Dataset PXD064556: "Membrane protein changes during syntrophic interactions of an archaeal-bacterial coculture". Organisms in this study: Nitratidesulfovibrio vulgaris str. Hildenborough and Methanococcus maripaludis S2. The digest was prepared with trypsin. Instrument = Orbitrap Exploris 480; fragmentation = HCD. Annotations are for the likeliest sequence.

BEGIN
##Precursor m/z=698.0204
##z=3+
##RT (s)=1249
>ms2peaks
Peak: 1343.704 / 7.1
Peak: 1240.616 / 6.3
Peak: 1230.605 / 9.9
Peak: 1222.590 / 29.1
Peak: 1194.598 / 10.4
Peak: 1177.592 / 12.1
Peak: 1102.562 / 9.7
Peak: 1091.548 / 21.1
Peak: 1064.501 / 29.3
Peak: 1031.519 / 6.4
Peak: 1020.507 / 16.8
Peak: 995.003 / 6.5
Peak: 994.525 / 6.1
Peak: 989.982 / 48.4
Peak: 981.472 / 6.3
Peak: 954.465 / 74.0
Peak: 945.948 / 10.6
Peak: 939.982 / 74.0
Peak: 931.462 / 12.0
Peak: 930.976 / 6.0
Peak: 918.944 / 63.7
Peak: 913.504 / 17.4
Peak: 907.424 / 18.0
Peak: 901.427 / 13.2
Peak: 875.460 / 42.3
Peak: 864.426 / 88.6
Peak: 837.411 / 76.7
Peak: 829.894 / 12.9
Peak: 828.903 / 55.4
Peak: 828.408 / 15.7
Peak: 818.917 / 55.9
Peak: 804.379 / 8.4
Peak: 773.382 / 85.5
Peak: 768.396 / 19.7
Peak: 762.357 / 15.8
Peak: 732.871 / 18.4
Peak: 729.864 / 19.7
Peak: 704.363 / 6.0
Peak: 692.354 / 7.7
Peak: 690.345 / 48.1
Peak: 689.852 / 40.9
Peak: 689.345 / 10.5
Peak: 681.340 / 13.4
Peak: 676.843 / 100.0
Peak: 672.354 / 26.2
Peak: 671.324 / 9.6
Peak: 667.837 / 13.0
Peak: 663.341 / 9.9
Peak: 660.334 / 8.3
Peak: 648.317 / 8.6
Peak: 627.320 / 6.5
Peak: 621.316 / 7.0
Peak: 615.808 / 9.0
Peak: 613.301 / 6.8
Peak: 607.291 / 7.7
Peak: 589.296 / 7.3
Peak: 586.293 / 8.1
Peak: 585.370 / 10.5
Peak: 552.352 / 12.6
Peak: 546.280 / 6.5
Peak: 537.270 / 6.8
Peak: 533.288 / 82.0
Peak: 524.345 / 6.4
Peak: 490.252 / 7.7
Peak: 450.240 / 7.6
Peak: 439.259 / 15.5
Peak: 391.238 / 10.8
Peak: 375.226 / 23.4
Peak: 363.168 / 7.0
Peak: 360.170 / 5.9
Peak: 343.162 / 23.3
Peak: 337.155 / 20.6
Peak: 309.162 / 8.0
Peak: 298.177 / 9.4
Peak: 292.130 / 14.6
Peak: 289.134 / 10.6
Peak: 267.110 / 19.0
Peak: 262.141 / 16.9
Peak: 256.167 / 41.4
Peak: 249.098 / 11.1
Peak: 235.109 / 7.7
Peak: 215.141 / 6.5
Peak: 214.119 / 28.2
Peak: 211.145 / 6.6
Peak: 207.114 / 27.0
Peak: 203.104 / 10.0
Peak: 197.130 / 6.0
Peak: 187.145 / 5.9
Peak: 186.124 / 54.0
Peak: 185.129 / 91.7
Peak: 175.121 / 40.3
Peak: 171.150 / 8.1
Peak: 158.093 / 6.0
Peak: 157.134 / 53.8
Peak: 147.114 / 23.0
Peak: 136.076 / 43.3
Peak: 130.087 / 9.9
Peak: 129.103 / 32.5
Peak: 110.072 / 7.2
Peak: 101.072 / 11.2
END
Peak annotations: 147.114 -> y1+, 262.141 -> y2+, 375.226 -> y3+, 490.252 -> y4+, 804.379 -> y7+, 1031.519 -> y9+, 1102.562 -> y10+, 1230.605 -> y11+, 615.808 -> y11++, 1343.704 -> y12+, 672.354 -> y12++, 729.864 -> y13++, 773.382 -> y14++, 837.411 -> y15++, 918.944 -> y16++, 954.465 -> y17++, 989.982 -> y18++, 185.129 -> b2+, 256.167 -> b3+, 129.103 -> y1-H2O+, 130.087 -> y1-NH3+, 607.291 -> y11-NH3++, 663.341 -> y12-H2O++, 828.408 -> y15-H2O++, 828.903 -> y15-NH3++, 945.948 -> y17-NH3++, 981.472 -> y18-NH3++, 157.134 -> a2+, 363.168 -> int AYQ, 101.072 -> immonium Q, 136.076 -> immonium Y
Peptide: IAAYQSDIQAARGQEDLDK (confidence 0.99)
Theoretical neutral mass: 2091.0233 Da
Error: +7.7 ppm
Intensity explained: 41%
Bond coverage: 15 of 18
Source protein: Type I secretion outer membrane protein, TolC family (DVU_1013, Q72DB6)
Taxon: Nitratidesulfovibrio vulgaris
Neutral mass: 2091.039 Da
Residues the ladder does not order: A11-R12, G13-E15